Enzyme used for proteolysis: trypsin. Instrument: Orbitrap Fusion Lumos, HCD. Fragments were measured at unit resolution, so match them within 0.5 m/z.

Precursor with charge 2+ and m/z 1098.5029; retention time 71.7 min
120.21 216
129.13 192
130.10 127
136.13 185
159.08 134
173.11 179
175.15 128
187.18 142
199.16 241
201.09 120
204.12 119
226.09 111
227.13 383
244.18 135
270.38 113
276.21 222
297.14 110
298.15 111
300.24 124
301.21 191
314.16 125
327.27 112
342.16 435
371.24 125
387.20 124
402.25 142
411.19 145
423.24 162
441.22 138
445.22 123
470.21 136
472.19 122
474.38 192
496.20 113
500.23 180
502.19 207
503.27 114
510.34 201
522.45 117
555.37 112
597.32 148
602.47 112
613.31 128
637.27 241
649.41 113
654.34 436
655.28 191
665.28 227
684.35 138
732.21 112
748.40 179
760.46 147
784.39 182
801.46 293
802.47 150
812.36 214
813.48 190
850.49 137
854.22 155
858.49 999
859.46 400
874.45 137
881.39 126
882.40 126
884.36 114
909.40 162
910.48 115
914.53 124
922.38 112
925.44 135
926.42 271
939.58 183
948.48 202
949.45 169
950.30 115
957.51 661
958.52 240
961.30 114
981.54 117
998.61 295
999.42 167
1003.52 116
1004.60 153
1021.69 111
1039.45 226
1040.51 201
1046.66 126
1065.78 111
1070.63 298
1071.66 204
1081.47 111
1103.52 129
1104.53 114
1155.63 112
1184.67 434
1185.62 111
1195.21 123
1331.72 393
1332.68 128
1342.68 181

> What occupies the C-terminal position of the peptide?
Lysine, i.e. K.

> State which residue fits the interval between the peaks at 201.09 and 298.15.
The gap is 97.06, which matches proline (P), residue mass 97.05.

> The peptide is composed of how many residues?
It contains 19 residues.

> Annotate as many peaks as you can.
ion	m/z
y(2)	276.21
y(3)	423.24
y(4)	510.34
y(5)	597.32
y(6)	654.34
y(7)	801.46
y(8)	858.49
y(9)	957.51
y(10)	1070.63
y(11)	1184.67
y(12)	1331.72
y(17)^2+	998.61
b(2)	201.09
b(3)	298.15
y(1)-H2O	129.13
y(7)-NH3	784.39
b(6)-H2O	684.35
a(2)	173.11
F immonium	120.21
Y immonium	136.13
y(6) isotope	655.28
y(7) isotope	802.47
y(8) isotope	859.46
y(9) isotope	958.52
y(10) isotope	1071.66
y(11) isotope	1185.62
y(12) isotope	1332.68

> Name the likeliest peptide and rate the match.
SLPEDC[Carbamidomethyl]YFNIVGFGSSFEK (0.99)

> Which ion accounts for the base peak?
Identity of m/z 858.49: y(8) - the last 8 residues (GFGSSFEK), charge 1+.

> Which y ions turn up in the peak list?
y2, y3, y4, y5, y6, y7, y8, y9, y10, y11, y12 and y17.

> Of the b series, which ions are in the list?
b2 and b3.

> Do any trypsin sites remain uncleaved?
The peptide contains none.